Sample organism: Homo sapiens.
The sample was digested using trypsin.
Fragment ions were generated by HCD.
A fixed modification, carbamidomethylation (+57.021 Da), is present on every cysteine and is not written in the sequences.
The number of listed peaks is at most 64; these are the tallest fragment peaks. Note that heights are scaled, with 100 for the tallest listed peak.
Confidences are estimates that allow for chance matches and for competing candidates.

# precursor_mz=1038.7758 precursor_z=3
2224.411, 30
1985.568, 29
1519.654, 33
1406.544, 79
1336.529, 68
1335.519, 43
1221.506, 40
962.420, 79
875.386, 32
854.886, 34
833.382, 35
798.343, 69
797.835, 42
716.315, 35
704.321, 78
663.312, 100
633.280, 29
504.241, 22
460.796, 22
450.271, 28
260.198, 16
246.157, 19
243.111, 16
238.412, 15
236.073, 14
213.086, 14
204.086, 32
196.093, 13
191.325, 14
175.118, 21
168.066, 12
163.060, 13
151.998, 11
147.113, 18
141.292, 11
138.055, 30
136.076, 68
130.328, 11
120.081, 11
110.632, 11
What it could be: {"YRLDDPDEANQNYLADEEEEAEEEAR at M+1": 0.90}
Explained intensity: 65%
Organism: Homo sapiens
Precursor neutral mass: 3113.306 Da (M+1 peak)
Stretches of unproven order: Y1-D5, P6-D7, E8-N12, D16-E18
Fragment annotation:
175.118  y(1)+
246.157  y(2)+
504.241  y(4)+
633.280  y(5)+
704.321  y(6)+
962.420  y(8)+
1335.519  y(11)+
1406.544  y(12)+
1519.654  y(13)+
663.312  b(5)+
875.386  b(7)+
716.315  b(12)++
797.835  b(13)++
213.086  DP internal
243.111  NQ internal
136.076  imm(Y)
798.343  b(13)++ M+1
1336.529  y(11)+ M+1